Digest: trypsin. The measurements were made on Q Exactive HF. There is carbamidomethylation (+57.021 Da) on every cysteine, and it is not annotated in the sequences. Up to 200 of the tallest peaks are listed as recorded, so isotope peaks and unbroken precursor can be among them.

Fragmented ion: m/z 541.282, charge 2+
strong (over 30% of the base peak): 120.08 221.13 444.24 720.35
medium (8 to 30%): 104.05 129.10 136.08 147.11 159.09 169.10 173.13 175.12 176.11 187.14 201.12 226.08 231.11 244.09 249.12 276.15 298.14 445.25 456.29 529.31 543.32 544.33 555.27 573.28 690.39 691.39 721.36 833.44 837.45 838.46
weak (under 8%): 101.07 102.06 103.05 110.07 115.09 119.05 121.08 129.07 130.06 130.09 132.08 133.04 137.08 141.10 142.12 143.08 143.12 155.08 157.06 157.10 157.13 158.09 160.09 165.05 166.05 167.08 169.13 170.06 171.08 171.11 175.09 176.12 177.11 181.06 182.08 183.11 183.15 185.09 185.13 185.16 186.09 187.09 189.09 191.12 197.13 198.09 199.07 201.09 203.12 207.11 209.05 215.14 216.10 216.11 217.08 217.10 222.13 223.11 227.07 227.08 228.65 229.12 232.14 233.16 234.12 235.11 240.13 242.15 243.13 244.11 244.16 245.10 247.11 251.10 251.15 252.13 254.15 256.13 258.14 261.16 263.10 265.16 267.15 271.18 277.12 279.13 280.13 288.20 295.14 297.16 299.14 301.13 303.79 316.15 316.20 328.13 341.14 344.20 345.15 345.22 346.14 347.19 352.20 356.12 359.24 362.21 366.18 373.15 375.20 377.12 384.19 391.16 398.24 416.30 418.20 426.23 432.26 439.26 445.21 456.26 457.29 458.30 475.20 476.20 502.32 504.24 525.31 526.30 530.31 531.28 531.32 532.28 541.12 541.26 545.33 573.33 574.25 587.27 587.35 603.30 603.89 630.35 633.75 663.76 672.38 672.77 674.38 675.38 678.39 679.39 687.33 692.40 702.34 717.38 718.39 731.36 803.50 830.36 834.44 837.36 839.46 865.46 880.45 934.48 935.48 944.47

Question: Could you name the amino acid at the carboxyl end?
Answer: Lysine, symbol K.

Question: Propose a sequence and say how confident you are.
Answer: FTIFEPAEK [0.99]

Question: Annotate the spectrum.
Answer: 147.11 is y1 +K | 276.15 is y2 +E | 347.19 is y3 +A | 444.24 is y4 +P | 573.28 is y5 +E | 720.35 is y6 +F | 833.44 is y7 +I | 934.48 is y8 +T | 249.12 is b2 +FT | 362.21 is b3 +I | 129.10 is y1-H2O | 130.09 is y1-NH3 | 258.14 is y2-H2O | 426.23 is y4-H2O | 555.27 is y5-H2O | 702.34 is y6-H2O | 231.11 is b2-H2O | 344.20 is b3-H2O | 221.13 is a2 | 280.13 is int EPA-H2O | 298.14 is int EPA | 102.06 is imm. E | 120.08 is imm. F | 121.08 is imm. F M+1 | 222.13 is a2 M+1 | 299.14 is int EPA M+1 | 445.25 is y4 M+1 | 721.36 is y6 M+1 | 834.44 is y7 M+1 | 935.48 is y8 M+1

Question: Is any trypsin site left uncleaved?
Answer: No.